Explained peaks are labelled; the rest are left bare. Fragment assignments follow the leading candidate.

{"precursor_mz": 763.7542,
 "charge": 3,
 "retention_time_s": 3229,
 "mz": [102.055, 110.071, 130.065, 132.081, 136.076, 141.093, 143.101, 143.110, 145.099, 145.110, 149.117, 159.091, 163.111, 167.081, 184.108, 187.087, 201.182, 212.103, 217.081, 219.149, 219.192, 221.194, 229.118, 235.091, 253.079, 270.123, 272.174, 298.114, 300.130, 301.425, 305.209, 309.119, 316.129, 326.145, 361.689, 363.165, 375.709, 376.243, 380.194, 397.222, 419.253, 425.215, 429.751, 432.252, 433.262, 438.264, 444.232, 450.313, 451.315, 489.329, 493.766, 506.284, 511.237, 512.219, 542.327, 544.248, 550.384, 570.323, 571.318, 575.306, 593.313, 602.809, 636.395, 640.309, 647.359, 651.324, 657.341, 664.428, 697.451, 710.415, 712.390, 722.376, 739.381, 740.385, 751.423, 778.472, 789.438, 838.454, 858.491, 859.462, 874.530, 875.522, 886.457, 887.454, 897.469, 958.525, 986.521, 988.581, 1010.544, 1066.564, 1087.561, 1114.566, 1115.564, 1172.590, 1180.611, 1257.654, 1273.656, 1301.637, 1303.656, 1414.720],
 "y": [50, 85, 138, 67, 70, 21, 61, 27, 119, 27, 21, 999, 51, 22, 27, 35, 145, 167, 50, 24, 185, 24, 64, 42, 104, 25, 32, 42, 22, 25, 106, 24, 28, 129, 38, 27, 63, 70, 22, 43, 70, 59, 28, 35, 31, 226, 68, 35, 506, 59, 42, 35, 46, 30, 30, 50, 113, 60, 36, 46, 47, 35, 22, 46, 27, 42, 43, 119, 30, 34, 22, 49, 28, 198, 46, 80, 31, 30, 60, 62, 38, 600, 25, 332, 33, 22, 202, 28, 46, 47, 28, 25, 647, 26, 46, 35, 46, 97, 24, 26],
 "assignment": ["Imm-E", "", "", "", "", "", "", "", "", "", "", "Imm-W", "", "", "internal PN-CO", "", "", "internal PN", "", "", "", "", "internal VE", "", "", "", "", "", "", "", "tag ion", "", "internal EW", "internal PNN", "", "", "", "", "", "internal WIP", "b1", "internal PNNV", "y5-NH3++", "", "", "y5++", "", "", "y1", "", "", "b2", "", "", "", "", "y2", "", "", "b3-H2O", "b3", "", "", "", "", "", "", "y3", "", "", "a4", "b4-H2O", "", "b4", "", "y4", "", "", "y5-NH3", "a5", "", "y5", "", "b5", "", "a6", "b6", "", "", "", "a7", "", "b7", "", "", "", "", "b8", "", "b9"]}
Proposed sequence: (itraq8)-NSSFFVEWIPNNVK(itraq8)
Reliability: 99%
Modified residues: an iTRAQ 8-plex tag on the N-terminus and an iTRAQ 8-plex tag on K14; Calculated mass: 2288.2415 Da; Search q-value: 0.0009; Measured neutral mass: 2288.241 Da; Order not fixed by the main ion series: none

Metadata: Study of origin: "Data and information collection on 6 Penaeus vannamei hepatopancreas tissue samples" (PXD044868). The sample was prepared from Penaeus vannamei. The sample: material: hepatopancreas; treatment: white spot syndrome virus infection; time: 12 h post infection. Protein cleavage by trypsin. Measurements were performed with Q Exactive HF as the instrument.